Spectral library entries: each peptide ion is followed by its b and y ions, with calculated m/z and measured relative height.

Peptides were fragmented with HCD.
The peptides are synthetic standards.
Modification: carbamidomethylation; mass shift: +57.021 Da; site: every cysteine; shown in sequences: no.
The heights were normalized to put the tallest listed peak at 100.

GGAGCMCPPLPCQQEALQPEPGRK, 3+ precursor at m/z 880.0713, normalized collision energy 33
147.1128 1 y1
186.0873 4 b3
243.1088 6 b4
342.1954 3 y6++
360.2354 1 y3
403.1394 11 b5
457.2881 36 y4
498.2853 1 y9++
534.1799 6 b6
586.3307 3 y5
683.3835 55 y6
694.2106 8 b7
770.8805 2 y13++
791.2633 2 b8
811.4421 15 y7
819.4069 28 y14++
875.9489 4 y15++
973.0016 100 y17++
995.5632 11 y9
1001.4001 12 b10
1053.0170 5 y18++
1118.5372 2 y19++
1124.6058 8 y10
1252.6644 4 y11
1380.7230 3 y12
1540.7537 2 y13
1637.8064 16 y14
1847.9432 2 y16

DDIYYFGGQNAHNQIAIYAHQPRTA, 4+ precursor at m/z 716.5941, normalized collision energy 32
191.1026 5 y2
231.0612 57 b2
344.1452 100 b3
355.1906 28 y6++
390.7092 12 y7++
444.2565 69 y4
472.2408 28 y8++
507.2086 19 b4
528.7829 16 y9++
564.2972 12 y15+++
564.3015 12 y10++
572.3151 45 y5
602.3116 11 y16+++
664.0049 12 y18+++
683.0121 48 y19+++
709.3740 63 y6
732.0349 68 y20+++
741.8942 10 y13++
780.4111 50 y7
786.3893 38 y21+++
807.3734 8 b21+++
810.4237 20 y14++
840.7438 11 y22+++
845.9423 15 y15++
902.9637 13 y16++
943.4744 59 y8
995.5037 9 y18++
1024.0144 49 y19++
1056.5585 24 y9
1097.5487 34 y20++
1127.5956 24 y10

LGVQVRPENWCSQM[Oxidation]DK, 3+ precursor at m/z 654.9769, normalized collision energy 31
147.1128 10 y1
171.1128 24 b2
262.1397 11 y2
270.1812 12 b3
327.2083 2 b6++
392.6518 3 y6++
398.2398 8 b4
409.1751 13 y3
485.6915 2 y7++
537.2337 4 y4
590.3171 1 b10++
624.2657 31 y5
653.4093 5 b6
733.8112 24 y11++
783.3454 50 y12++
847.3747 77 y13++
851.3954 5 b14++
879.5047 3 b8
896.9089 22 y14++
908.9089 1 b15++
925.4196 100 y15++
970.3757 6 y7
993.5476 17 b9
1084.4187 3 y8
1179.6270 3 b10
1310.5140 5 y10

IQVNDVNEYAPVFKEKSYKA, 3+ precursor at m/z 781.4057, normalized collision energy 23
218.1499 2 y2
242.1499 92 b2
341.2183 18 b3
381.2133 1 y3
455.2613 3 b4
468.2453 2 y4
500.7767 1 y8++
570.2882 3 b5
596.3402 1 y5
598.8373 7 y10++
634.3559 3 y11++
669.3566 2 b6
715.8876 4 y12++
725.3828 1 y6
780.4089 3 y13++
783.3995 1 b7
837.4303 15 y14++
853.4778 1 y7
886.9645 9 y15++
912.4421 1 b8
944.4780 9 y16++
1000.5462 1 y8
1001.4995 41 y17++
1051.0337 100 y18++
1063.0337 1 b18++
1115.0630 4 y19++
1146.5426 1 b10
1196.6674 5 y10
1267.7045 1 y11
1430.7678 1 y12
1559.8104 1 y13

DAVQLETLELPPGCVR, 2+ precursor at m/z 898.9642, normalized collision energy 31
175.1190 5 y1
187.0713 5 b2
274.1874 1 y2
286.1397 9 b3
414.1983 8 b4
491.2395 1 y4
527.2824 6 b5
588.2922 5 y5
656.3250 4 b6
685.3450 100 y6
757.3727 4 b7
798.4291 20 y7
841.4507 8 y15++
870.4567 3 b8
927.4717 23 y8
999.4993 3 b9
1040.5558 9 y9
1141.6034 15 y10
1270.6460 12 y11
1383.7301 6 y12
1511.7887 1 y13

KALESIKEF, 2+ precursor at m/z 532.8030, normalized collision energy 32
166.0863 55 y1
200.1394 26 b2
265.1526 2 b5++
295.1288 18 y2
313.2234 16 b3
385.7422 4 b7++
423.2238 73 y3
433.2369 5 y7++
442.2660 30 b4
450.2635 83 b8++
529.2980 26 b5
536.3079 11 y4
623.3399 30 y5
642.3821 100 b6
752.3825 27 y6
770.4771 56 b7
865.4666 55 y7
899.5197 15 b8
936.5037 60 y8

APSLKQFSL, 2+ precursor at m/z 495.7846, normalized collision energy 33
132.1019 46 y1
169.0972 38 b2
219.1339 56 y2
256.1292 14 b3
366.2024 4 y3
369.2133 4 b4
430.2372 5 b8++
460.2660 100 y8++
494.2609 8 y4
497.3082 5 b5
622.3559 37 y5
625.3668 10 b6
735.4399 26 y6
772.4352 16 b7
822.4720 71 y7
859.4672 11 b8
919.5247 11 y8

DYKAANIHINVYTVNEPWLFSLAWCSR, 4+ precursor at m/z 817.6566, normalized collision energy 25
175.1190 5 y1
262.1510 8 y2
396.6947 2 y6++
422.1816 19 y3
440.2107 1 y7++
457.2299 2 b8++
513.7449 4 y8++
570.7935 3 b10++
572.9617 2 b15+++
608.2609 61 y4
615.9758 21 b16+++
620.3276 6 b11++
648.3268 26 b17+++
679.2980 62 y5
701.8593 5 b12++
710.3532 15 b18+++
711.8530 20 y11++
748.0479 28 b19+++
752.3832 10 b13++
776.3937 3 b7
792.3821 22 y6
797.0707 8 b20+++
801.9174 16 b14++
826.0814 5 b21+++
858.9388 20 b15++
879.4141 41 y7
923.4601 100 b16++
949.4816 3 b24+++
971.9865 7 b17++
1026.4825 52 y8
1051.5306 4 y26+++
1065.0261 32 b18++
1121.5682 14 b19++
1139.5667 12 y9
1140.5796 9 b10
1325.6460 3 y10
1330.6790 2 b23++
1422.6987 4 y11
1423.7186 4 b24++

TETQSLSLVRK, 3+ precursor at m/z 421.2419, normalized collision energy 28
147.1128 18 y1
231.0975 39 b2
258.1868 4 y4++
301.7029 10 y5++
303.2139 8 y2
401.7609 8 y7++
402.2823 15 y3
465.7902 10 y8++
515.3664 19 y4
516.3140 100 y9++
547.2358 8 b5
580.8353 23 y10++
602.3984 56 y5
715.4825 9 y6
802.5145 42 y7
930.5731 5 y8

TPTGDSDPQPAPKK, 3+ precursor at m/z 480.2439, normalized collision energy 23
147.1128 2 y1
199.1077 5 b2
270.6788 25 y5++
300.1554 1 b3
372.2605 10 y3
383.2345 66 y7++
443.2976 3 y4
472.2038 3 b5
484.2640 2 y9++
540.3504 100 y5
541.7775 1 y10++
559.2358 2 b6
570.2882 5 y11++
620.8120 13 y12++
669.3384 3 y13++
674.2628 84 b7
765.4617 2 y7
771.3156 5 b8
899.3741 8 b9

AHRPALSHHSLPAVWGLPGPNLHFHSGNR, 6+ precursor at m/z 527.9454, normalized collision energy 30
175.1190 5 y1
209.1033 1 b2
285.6408 3 y5++
346.1833 2 y3
359.1750 3 y6++
365.2044 2 b3
365.5249 1 b10+++
393.5320 7 y10+++
403.2196 3 b11+++
412.5391 2 y11+++
427.7044 3 y7++
433.2154 9 y4
435.5705 5 b12+++
435.7383 2 b8++
444.8900 80 y12+++
459.2496 17 b13+++
482.5847 2 y13+++
484.2465 3 y8++
492.2724 5 b14+++
504.2677 5 b9++
541.2679 3 y9++
547.7838 7 b10++
554.2988 2 b15+++
563.6183 1 y15+++
570.2743 10 y5
573.3060 25 b16+++
589.7943 23 y10++
604.3258 30 b11++
618.3051 29 y11++
652.8522 5 b12++
666.8314 100 y12++
688.3707 56 b13++
690.3658 2 y19+++
717.3427 10 y6
723.3735 2 y13++
737.9049 37 b14++
751.8842 3 y14++
830.9446 1 b15++
854.4016 8 y7
859.4553 18 b16++
870.4693 4 b8
967.4857 2 y8
1081.5286 1 y9
1207.6443 1 b11